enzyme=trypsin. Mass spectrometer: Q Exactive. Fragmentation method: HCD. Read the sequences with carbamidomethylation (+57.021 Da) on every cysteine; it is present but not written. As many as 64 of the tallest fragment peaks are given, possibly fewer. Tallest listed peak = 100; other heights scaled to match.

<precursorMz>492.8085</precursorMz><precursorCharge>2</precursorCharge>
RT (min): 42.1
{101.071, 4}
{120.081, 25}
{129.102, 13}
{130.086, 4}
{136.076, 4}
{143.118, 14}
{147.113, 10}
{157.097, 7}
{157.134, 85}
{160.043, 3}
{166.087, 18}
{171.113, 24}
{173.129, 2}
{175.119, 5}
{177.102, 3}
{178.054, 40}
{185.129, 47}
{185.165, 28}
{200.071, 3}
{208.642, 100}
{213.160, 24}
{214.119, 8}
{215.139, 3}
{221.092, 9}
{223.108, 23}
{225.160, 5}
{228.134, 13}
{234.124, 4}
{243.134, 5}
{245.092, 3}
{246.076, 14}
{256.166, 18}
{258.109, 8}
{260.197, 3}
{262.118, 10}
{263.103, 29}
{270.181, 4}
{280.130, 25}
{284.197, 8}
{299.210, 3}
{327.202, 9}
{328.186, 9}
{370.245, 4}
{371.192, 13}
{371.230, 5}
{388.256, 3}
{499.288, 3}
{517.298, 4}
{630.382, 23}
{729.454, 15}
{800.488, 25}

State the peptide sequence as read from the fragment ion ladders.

A precursor at m/z 492.8085 with charge 2+ means a neutral mass of 983.602 Da.

y series read C-terminus first; origin at water plus a proton (19.018):
y1 147.113: +128.095 = K
y2 260.197: +113.084 = L/I
y3 388.256: +128.059 = Q
y4 517.298: +129.042 = E
y5 630.382: +113.084 = L/I
y6 729.454: +99.072 = V
y7 800.488: +71.034 = A
Step from the last y ion to MH+: 184.12 = a mass that would fit A + L/I

The b series is read from the N-terminus and starts from a proton (1.007):
b2 185.129: +184.122 = a mass that would fit A + L/I
b3 256.166: +71.037 = A

From these steps alone: <184.122>AVLEQLK. L is written for L/I.

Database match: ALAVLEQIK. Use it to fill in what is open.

AL accounts for the 184.122 gap (calc. 184.121).
Peptide mass: 983.602 Da (calculated).

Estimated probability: 99%
Fragment matches:
m/z 157.134: a2
m/z 185.129: b2
m/z 800.488: y7
m/z 630.382: y5
m/z 256.166: b3
m/z 729.454: y6
m/z 129.102: y1-H2O
m/z 371.192: internal LEQ
m/z 147.113: y1
m/z 284.197: internal LAV
m/z 371.230: y3-NH3
m/z 517.298: y4
m/z 370.245: y3-H2O
m/z 101.071: Imm-Q
m/z 130.086: y1-NH3
m/z 260.197: y2
m/z 388.256: y3
m/z 499.288: y4-H2O